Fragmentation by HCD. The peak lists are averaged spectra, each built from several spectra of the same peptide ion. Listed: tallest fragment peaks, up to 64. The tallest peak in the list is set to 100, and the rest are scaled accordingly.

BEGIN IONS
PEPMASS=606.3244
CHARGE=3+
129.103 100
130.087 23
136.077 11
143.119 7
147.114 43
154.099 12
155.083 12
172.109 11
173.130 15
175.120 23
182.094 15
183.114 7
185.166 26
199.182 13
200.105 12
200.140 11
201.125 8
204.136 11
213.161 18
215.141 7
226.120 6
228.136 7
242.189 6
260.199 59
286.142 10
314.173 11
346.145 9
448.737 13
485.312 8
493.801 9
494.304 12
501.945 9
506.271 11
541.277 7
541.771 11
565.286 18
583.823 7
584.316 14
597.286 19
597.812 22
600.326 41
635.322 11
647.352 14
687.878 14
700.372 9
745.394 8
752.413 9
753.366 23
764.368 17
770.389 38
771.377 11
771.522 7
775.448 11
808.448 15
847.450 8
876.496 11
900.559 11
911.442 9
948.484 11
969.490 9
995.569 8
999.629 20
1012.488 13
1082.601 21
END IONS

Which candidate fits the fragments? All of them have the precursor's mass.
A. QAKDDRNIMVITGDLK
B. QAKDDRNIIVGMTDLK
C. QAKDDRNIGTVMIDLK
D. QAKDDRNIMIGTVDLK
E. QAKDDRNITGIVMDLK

Option E. Matched b and y ions by option: 6 for A, 6 for B, 6 for C, 6 for D and 8 for E.

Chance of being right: 99%
Ions assigned:
129.10	y1-H2O
260.20	y2
147.11	y1
600.33	parent-H2O 3+
770.39	b14-H2O 2+
130.09	y1-NH3
182.09	b2-H2O
647.35	b12-H2O 2+
687.88	y12 2+
200.11	b2
775.45	y7
541.77	b10-NH3 2+
876.50	y8
506.27	y4
172.11	a2
346.15	int. VMD
745.39	y13 2+
541.28	b10-H2O 2+
242.19	y2-H2O